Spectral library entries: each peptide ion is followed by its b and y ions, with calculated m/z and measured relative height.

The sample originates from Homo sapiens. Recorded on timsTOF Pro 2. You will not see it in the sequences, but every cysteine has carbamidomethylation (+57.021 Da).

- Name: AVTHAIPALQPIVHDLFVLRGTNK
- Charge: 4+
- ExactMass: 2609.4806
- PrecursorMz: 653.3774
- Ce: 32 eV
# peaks
productMz: 345.7003, relInt: 465, id: b7++
productMz: 381.2189, relInt: 394, id: b8++
productMz: 409.2194, relInt: 453, id: b4
productMz: 419.2249, relInt: 374, id: y4
productMz: 437.7609, relInt: 264, id: b9++
productMz: 480.2565, relInt: 441, id: b5
productMz: 501.7902, relInt: 382, id: b10++
productMz: 524.3191, relInt: 362, id: y9++
productMz: 581.8326, relInt: 555, id: y10++
productMz: 593.3406, relInt: 1000, id: b6
productMz: 650.3621, relInt: 374, id: y11++
productMz: 656.3928, relInt: 150, id: b13++
productMz: 688.4100, relInt: 370, id: y6
productMz: 690.3933, relInt: 346, id: b7
productMz: 699.8962, relInt: 354, id: y12++
productMz: 724.9222, relInt: 476, id: b14++
productMz: 761.4305, relInt: 803, id: b8
productMz: 787.4785, relInt: 390, id: y7
productMz: 804.9647, relInt: 358, id: y14++
productMz: 868.9940, relInt: 354, id: y15++
productMz: 874.5145, relInt: 567, id: b9
productMz: 925.5359, relInt: 232, id: y16++
productMz: 934.5469, relInt: 181, id: y8
productMz: 961.0546, relInt: 586, id: y17++
productMz: 1002.5731, relInt: 295, id: b10
productMz: 1047.6310, relInt: 157, id: y9
productMz: 1162.6578, relInt: 331, id: y10
$$$$

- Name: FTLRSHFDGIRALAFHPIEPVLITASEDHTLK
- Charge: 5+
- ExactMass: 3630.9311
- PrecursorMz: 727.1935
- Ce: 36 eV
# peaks
productMz: 361.2445, relInt: 205, id: y3
productMz: 415.2061, relInt: 1000, id: y7++
productMz: 498.3035, relInt: 413, id: y4
productMz: 501.2485, relInt: 502, id: y9++
productMz: 613.3304, relInt: 390, id: y5
productMz: 665.8544, relInt: 351, id: b11++
productMz: 712.3932, relInt: 324, id: y13++
productMz: 742.3730, relInt: 428, id: y6
productMz: 742.3995, relInt: 77, id: b6
productMz: 776.9145, relInt: 382, id: y14++
productMz: 793.4335, relInt: 467, id: b14++
productMz: 829.4050, relInt: 903, id: y7
productMz: 833.4565, relInt: 525, id: y15++
productMz: 866.9677, relInt: 483, id: b15++
productMz: 881.9829, relInt: 490, id: y16++
productMz: 900.4421, relInt: 359, id: y8
productMz: 935.4972, relInt: 992, id: b16++
productMz: 1001.4898, relInt: 390, id: y9
productMz: 1004.4948, relInt: 243, id: b8
productMz: 1040.5656, relInt: 309, id: b18++
productMz: 1105.0869, relInt: 409, id: b19++
productMz: 1114.5739, relInt: 444, id: y10
productMz: 1153.6133, relInt: 321, id: b20++
productMz: 1203.1475, relInt: 224, id: b21++
productMz: 1227.6580, relInt: 81, id: y11
productMz: 1259.6896, relInt: 487, id: b22++
$$$$

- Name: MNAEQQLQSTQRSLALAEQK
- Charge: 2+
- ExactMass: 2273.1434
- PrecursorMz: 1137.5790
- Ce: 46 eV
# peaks
productMz: 275.1714, relInt: 727, id: y2
productMz: 475.2511, relInt: 1000, id: y4
productMz: 702.2875, relInt: 667, id: b6
productMz: 859.4883, relInt: 915, id: y8
productMz: 1143.6481, relInt: 85, id: y10
productMz: 1415.6696, relInt: 521, id: b12
productMz: 1502.7017, relInt: 692, id: b13
$$$$

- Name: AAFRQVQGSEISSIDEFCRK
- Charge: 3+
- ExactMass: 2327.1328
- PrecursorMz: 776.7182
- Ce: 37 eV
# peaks
productMz: 370.1814, relInt: 375, id: y5++
productMz: 427.6949, relInt: 1000, id: y6++
productMz: 429.7327, relInt: 653, id: b8++
productMz: 463.2446, relInt: 233, id: y3
productMz: 473.2487, relInt: 676, id: b9++
productMz: 484.2369, relInt: 864, id: y7++
productMz: 527.7529, relInt: 682, id: y8++
productMz: 537.7700, relInt: 881, id: b10++
productMz: 571.2690, relInt: 744, id: y9++
productMz: 574.3096, relInt: 278, id: b5
productMz: 594.3120, relInt: 812, id: b11++
productMz: 610.3130, relInt: 426, id: y4
productMz: 627.8110, relInt: 119, id: y10++
productMz: 637.8280, relInt: 636, id: b12++
productMz: 673.3781, relInt: 301, id: b6
productMz: 692.3323, relInt: 295, id: y11++
productMz: 735.8483, relInt: 580, id: y12++
productMz: 739.3556, relInt: 625, id: y5
productMz: 795.3995, relInt: 455, id: b15++
productMz: 801.4366, relInt: 188, id: b7
productMz: 828.3883, relInt: 881, id: y14++
productMz: 854.3825, relInt: 466, id: y6
productMz: 858.4581, relInt: 460, id: b8
productMz: 877.9225, relInt: 341, id: y15++
productMz: 933.4550, relInt: 761, id: b17++
productMz: 945.4901, relInt: 358, id: b9
productMz: 967.4666, relInt: 301, id: y7
productMz: 1013.4704, relInt: 398, id: b18++
productMz: 1054.4987, relInt: 381, id: y8
productMz: 1074.5327, relInt: 841, id: b10
productMz: 1093.5366, relInt: 733, id: y18++
productMz: 1141.5306, relInt: 807, id: y9
productMz: 1187.6167, relInt: 205, id: b11
productMz: 1254.6147, relInt: 375, id: y10
productMz: 1274.6488, relInt: 352, id: b12
productMz: 1361.6808, relInt: 517, id: b13
productMz: 1383.6573, relInt: 369, id: y11
productMz: 1474.7649, relInt: 432, id: b14
$$$$

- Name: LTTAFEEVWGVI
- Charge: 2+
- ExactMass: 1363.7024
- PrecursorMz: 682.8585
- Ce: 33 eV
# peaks
productMz: 215.1390, relInt: 421, id: b2
productMz: 231.1703, relInt: 425, id: y2
productMz: 288.1918, relInt: 296, id: y3
productMz: 387.2238, relInt: 163, id: b4
productMz: 474.2711, relInt: 545, id: y4
productMz: 534.2922, relInt: 361, id: b5
productMz: 573.3395, relInt: 468, id: y5
productMz: 663.3348, relInt: 858, id: b6
productMz: 792.3774, relInt: 601, id: b7
productMz: 891.4458, relInt: 1000, id: b8
productMz: 978.4931, relInt: 301, id: y8
productMz: 1049.5303, relInt: 240, id: y9
productMz: 1077.5251, relInt: 403, id: b9
productMz: 1134.5466, relInt: 395, id: b10
productMz: 1150.5779, relInt: 382, id: y10
productMz: 1233.6150, relInt: 197, id: b11
$$$$

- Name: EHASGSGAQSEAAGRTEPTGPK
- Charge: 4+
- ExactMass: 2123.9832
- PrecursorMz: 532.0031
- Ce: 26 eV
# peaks
productMz: 413.1779, relInt: 406, id: b9++
productMz: 443.2431, relInt: 1000, id: y8++
productMz: 456.6939, relInt: 343, id: b10++
productMz: 499.2875, relInt: 370, id: y5
productMz: 507.2724, relInt: 443, id: y10++
productMz: 542.7909, relInt: 858, id: y11++
productMz: 569.2314, relInt: 352, id: b6
productMz: 607.3122, relInt: 553, id: y12++
productMz: 626.2529, relInt: 644, id: b7
productMz: 650.8282, relInt: 730, id: y13++
productMz: 697.2900, relInt: 539, id: b8
productMz: 714.8575, relInt: 457, id: y14++
productMz: 750.3761, relInt: 557, id: y15++
productMz: 825.3486, relInt: 525, id: b9
productMz: 894.4296, relInt: 46, id: y19++
$$$$

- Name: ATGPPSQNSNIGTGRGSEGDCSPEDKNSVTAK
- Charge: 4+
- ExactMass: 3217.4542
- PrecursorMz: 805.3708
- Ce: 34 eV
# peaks
productMz: 327.1663, relInt: 735, id: b4
productMz: 544.7828, relInt: 744, id: y10++
productMz: 639.3097, relInt: 636, id: b7
productMz: 748.3660, relInt: 1000, id: b16++
productMz: 942.4276, relInt: 587, id: b20++
productMz: 997.4476, relInt: 893, id: y19++
productMz: 1088.5582, relInt: 488, id: y10
productMz: 1290.5831, relInt: 355, id: y25++
$$$$